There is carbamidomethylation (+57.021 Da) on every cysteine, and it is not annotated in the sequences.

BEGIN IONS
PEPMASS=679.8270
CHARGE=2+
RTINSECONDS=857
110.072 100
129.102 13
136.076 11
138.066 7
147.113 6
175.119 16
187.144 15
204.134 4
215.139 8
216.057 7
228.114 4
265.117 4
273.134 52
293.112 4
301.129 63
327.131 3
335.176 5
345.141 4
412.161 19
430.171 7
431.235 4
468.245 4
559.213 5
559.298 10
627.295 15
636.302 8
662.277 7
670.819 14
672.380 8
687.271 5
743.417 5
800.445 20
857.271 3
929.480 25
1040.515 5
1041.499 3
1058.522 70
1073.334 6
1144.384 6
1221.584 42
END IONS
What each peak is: y1 at 175.119, y3 at 431.235, y4 at 559.298, y5 at 672.380, y6 at 743.417, y7 at 800.445, y8 at 929.480, y9 at 1058.522, y10 at 1221.584, b2 at 301.129, b3 at 430.171, b4 at 559.213, b6 at 687.271, y9-H2O at 1040.515, y9-NH3 at 1041.499, b3-H2O at 412.161, a2 at 273.134, prec-H2O++ at 670.819, internal YE-CO at 265.117, internal YE at 293.112, H immonium at 110.072, Y immonium at 136.076
Possible sequences: {"HYEEGAIQQQR": "secure, 99%"}
Chemical formula: C57H87N19O20; Error: +1.4 ppm; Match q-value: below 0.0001; Residues the ladder does not order: none

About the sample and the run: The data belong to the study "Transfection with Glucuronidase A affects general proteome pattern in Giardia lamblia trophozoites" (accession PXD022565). The sample comes from Giardia duodenalis assemblage B. Conditions of this sample: strain: WBC6; material: trophozoites; genotype: wild type (untransfected); medium: modified TYI-S-33. Proteins were digested with trypsin. The instrument was Q Exactive HF, and the fragmentation method was HCD.